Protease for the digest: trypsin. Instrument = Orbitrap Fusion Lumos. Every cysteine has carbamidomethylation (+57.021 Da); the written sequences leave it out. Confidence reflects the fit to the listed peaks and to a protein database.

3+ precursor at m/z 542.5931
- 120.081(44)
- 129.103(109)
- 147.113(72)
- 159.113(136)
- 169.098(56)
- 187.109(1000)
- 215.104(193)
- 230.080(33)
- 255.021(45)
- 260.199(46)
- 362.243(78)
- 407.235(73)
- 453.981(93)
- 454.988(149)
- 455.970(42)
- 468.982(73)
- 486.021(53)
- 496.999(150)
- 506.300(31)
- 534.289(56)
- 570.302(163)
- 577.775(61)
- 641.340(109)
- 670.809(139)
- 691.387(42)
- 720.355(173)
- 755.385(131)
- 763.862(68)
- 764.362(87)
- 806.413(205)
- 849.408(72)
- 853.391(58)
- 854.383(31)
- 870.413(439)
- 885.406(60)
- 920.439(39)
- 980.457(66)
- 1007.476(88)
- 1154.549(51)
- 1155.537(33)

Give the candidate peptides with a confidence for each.
VSVGEFSAEGEGN(deam)SKK
Est. probability: 98%

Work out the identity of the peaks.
[(147.113, "y1"), (362.243, "y3"), (534.289, "y5"), (720.355, "y7"), (849.408, "y8"), (920.439, "y9"), (1007.476, "y10"), (1154.549, "y11"), (577.775, "y11^2"), (670.809, "y13^2"), (763.862, "y15^2"), (187.109, "b2"), (129.103, "y1-H2O"), (169.098, "b2-H2O"), (159.113, "a2"), (120.081, "imm. F"), (764.362, "y15^2 M+1")]

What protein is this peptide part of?
Double-stranded RNA-binding protein Staufen homolog 2 (STAU2, Q9NUL3), residues 243 to 258.